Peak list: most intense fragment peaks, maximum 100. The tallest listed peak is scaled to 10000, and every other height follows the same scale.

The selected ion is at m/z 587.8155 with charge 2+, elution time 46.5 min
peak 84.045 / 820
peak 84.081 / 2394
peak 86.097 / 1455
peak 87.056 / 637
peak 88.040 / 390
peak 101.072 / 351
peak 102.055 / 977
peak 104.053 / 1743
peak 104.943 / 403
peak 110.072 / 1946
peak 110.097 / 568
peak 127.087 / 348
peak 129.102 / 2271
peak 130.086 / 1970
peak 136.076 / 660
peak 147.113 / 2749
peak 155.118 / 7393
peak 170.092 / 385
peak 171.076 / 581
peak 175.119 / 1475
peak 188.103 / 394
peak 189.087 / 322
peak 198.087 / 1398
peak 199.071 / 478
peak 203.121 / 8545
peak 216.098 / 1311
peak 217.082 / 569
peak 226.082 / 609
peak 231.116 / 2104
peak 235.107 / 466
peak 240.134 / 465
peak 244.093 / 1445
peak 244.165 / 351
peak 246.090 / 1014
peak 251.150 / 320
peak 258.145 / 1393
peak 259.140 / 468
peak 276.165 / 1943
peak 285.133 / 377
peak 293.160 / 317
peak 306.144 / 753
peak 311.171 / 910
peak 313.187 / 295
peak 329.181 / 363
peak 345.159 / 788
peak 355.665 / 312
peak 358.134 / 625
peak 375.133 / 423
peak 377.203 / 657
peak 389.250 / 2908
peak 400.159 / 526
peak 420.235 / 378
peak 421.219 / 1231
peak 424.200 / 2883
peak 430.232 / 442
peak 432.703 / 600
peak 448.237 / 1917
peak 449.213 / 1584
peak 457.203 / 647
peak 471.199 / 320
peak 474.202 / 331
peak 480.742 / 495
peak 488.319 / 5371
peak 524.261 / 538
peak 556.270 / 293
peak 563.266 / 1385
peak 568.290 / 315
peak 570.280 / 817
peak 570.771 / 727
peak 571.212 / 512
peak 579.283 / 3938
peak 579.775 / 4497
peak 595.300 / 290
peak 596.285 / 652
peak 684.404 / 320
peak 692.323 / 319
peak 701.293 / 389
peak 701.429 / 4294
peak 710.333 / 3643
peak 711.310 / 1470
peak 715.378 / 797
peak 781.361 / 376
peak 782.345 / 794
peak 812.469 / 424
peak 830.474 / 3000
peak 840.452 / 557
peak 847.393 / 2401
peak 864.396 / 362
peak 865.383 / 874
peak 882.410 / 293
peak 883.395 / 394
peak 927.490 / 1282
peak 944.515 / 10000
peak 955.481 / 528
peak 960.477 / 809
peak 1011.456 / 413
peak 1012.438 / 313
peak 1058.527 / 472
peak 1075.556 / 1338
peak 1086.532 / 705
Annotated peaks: 944.515 -> y8, 203.121 -> a2, 488.319 -> y4, 701.429 -> y6, 830.474 -> y7, 389.250 -> y3, 231.116 -> b2, 276.165 -> y2, 104.053 -> imm M, 175.119 -> y1, 86.097 -> imm L/I, 1075.556 -> y9, 927.490 -> y8-NH3, 102.055 -> imm E, 84.045 -> imm E-H2O, 345.159 -> b3, 457.203 -> internal NENV, 87.056 -> imm N, 358.134 -> internal NEN, 571.212 -> b5-NH3, 1058.527 -> y9-NH3, 259.140 -> y2-NH3, 812.469 -> y7-H2O, 375.133 -> internal MNE, 474.202 -> b4, 684.404 -> y6-NH3, 313.187 -> internal NVV
Possible sequences:
- VMNENVVITR, very strong
Mods: none
Elemental formula: C49H87N15O16S
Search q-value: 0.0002
From protein: B-1,4-endoglucanase (PBR_0368, D8DY19)
Species: Segatella baroniae
Order not fixed by the main ion series: N5-V6

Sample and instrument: In terms of species, the sample is from Segatella baroniae B14. Sample details: strain: B14; material: cells; medium: M2-B. Digestion of the proteins employed trypsin. Instrument: Q Exactive HF; fragmentation: HCD.